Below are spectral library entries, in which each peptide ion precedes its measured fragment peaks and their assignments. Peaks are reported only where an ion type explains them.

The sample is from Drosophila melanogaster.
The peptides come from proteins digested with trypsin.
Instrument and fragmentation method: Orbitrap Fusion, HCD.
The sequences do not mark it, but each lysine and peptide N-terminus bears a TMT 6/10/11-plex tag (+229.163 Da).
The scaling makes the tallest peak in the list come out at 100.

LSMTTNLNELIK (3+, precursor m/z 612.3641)
200.139 (6) [int NL-CO]  216.098 (8) [int TN]  226.082 (7) [int NE-H2O]  228.134 (8) [int NL]  230.170 (31) [tag ion]  244.093 (9) [int NE]  315.259 (7) [a1]  343.254 (17) [b1]  357.176 (5) [int LNE]  376.275 (100) [y1]
402.291 (3) [a2]  412.275 (3) [b2-H2O]  430.229 (3) [int TTNL]  430.286 (30) [b2]  489.359 (98) [y2]  533.331 (6) [a3]  543.316 (3) [b3-H2O]  561.326 (29) [b3]  584.433 (22) [y3-H2O]  602.444 (36) [y3]
634.379 (5) [a4]  644.364 (10) [b4-H2O]  662.374 (32) [b4]  713.476 (5) [y4-H2O]  731.486 (15) [y4]  735.427 (5) [a5]  745.411 (19) [b5-H2O]  763.422 (26) [b5]  828.503 (4) [y5-NH3]  845.529 (15) [y5]
849.470 (10) [a6]  859.455 (9) [b6-H2O]  877.465 (64) [b6]  962.554 (3) [a7]  990.549 (12) [b7]  1104.591 (4) [b8]  1233.635 (4) [b9]
Match confidence: confident, 99%

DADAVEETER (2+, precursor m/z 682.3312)
158.093 (16) [y1-NH3]  175.119 (92) [y1]  187.072 (4) [int AD]  203.103 (8) [int ET-CO]  213.088 (8) [int ET-H2O]  229.119 (4) [int VE]  230.171 (35) [tag ion]  231.098 (16) [int ET]  241.083 (6) [int EE-H2O]  258.109 (6) [int ADA]
259.093 (8) [int EE]  287.136 (13) [y2-NH3]  304.162 (11) [y2]  342.131 (9) [int EET-H2O]  345.198 (52) [b1]  357.178 (3) [int ADAV]  360.141 (3) [int EET]  388.184 (14) [y3-NH3]  388.240 (12) [a2]  405.210 (40) [y3]
416.236 (14) [b2]  516.244 (5) [y4-H2O]  517.227 (4) [y4-NH3]  531.263 (100) [b3]  534.254 (30) [y4]  574.306 (5) [a4]  602.301 (78) [b4]  663.298 (8) [y5]  673.329 (9) [prec-H2O++]  673.375 (14) [a5]
701.369 (59) [b5]  762.367 (7) [y6]  802.419 (6) [a6]  830.414 (38) [b6]  833.404 (58) [y7]  931.462 (4) [a7]  948.432 (7) [y8]  959.457 (18) [b7]  1019.469 (29) [y9]  1042.495 (4) [b8-H2O]
1060.506 (4) [b8]
Match confidence: confident, 99%